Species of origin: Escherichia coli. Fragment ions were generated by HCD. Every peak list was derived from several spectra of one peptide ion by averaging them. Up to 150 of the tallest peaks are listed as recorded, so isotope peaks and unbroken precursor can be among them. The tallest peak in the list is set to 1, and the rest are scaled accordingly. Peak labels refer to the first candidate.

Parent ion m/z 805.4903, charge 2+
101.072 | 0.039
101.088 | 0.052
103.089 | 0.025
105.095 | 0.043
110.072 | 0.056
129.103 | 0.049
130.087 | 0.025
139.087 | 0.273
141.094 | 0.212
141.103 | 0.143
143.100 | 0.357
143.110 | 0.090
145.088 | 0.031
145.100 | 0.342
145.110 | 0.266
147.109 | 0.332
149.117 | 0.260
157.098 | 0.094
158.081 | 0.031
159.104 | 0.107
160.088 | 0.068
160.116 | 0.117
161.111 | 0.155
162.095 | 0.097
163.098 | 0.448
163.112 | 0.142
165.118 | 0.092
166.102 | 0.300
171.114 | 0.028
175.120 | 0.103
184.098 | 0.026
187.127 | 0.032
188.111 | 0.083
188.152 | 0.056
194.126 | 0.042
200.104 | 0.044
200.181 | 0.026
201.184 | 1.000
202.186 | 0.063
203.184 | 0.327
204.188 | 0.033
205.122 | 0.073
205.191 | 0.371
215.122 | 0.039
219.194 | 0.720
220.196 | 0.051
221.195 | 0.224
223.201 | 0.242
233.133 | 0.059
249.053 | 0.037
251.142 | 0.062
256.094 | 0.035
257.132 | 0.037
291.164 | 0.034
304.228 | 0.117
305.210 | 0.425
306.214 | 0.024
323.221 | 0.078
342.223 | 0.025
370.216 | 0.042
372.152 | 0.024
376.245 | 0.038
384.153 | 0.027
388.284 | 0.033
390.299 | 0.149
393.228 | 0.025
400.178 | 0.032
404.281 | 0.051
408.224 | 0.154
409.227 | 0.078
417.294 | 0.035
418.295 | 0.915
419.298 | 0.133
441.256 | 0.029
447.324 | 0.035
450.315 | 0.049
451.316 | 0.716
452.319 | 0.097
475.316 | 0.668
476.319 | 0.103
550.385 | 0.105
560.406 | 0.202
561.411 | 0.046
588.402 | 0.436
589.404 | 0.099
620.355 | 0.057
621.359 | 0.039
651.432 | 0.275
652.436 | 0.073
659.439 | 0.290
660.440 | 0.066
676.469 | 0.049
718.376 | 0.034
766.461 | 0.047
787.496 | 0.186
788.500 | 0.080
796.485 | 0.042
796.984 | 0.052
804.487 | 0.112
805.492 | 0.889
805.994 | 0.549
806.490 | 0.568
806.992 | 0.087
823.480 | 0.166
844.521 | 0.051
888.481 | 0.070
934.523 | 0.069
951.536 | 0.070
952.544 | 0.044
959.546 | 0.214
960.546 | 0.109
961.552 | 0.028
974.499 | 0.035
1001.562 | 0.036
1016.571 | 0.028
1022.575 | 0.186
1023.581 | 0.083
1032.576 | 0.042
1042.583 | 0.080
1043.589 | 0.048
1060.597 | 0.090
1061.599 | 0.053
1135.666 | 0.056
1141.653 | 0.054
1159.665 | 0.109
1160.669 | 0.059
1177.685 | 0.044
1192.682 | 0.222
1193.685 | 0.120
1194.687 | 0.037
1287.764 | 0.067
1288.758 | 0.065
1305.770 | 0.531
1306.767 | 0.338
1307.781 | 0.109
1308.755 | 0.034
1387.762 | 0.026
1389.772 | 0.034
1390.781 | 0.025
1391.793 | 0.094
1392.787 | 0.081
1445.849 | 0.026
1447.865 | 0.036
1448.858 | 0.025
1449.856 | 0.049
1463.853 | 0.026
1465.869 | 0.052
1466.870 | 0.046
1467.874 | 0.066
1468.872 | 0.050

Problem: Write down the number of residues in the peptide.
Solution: Residue count: 10.

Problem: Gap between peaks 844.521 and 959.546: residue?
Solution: Spacing 115.025 -> aspartate (D), residue mass 115.027.

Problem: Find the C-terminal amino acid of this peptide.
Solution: K (lysine).

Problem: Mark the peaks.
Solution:
451.316 y1 +K(itraq8)
550.385 y2 +V
651.432 y3 +T
766.461 y4 +D
823.480 y5 +G
951.536 y6 +Q
1022.575 y7 +A
1135.666 y8 +I
1192.682 y9 +G
418.295 b1 +(itraq8)-L
475.316 b2 +G
588.402 b3 +I
659.439 b4 +A
787.496 b5 +Q
844.521 b6 +G
959.546 b7 +D
1060.597 b8 +T
1159.665 b9 +V
934.523 y6-NH3
1042.583 b8-H2O
1141.653 b9-H2O
390.299 a1
447.324 a2
560.406 a3
796.485 precursor-H2O++
796.984 precursor-NH3++
805.492 precursor++
372.152 internal AQGD
101.072 imm. Q
305.210 whole tag
306.214 whole tag iso1
419.298 b1 iso1
452.319 y1 iso1
476.319 b2 iso1
561.411 a3 iso1
589.404 b3 iso1
652.436 y3 iso1
660.440 b4 iso1
788.500 b5 iso1
805.994 precursor++ iso1
806.490 precursor++ iso2
806.992 precursor++ iso3
952.544 y6 iso1
960.546 b7 iso1
961.552 b7 iso2
1023.581 y7 iso1
1043.589 b8-H2O iso1
1061.599 b8 iso1
1160.669 b9 iso1
1193.685 y9 iso1
1194.687 y9 iso2

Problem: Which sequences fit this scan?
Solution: (itraq8)-LGIAQGDTVK(itraq8)
Certainty: firm
Lower-ranked matches: none

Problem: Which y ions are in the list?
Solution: y1, y2, y3, y4, y5, y6, y7, y8 and y9.

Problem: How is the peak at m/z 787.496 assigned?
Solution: m/z 787.496: b5, the first 5 residues (LGIAQ), charge 1+.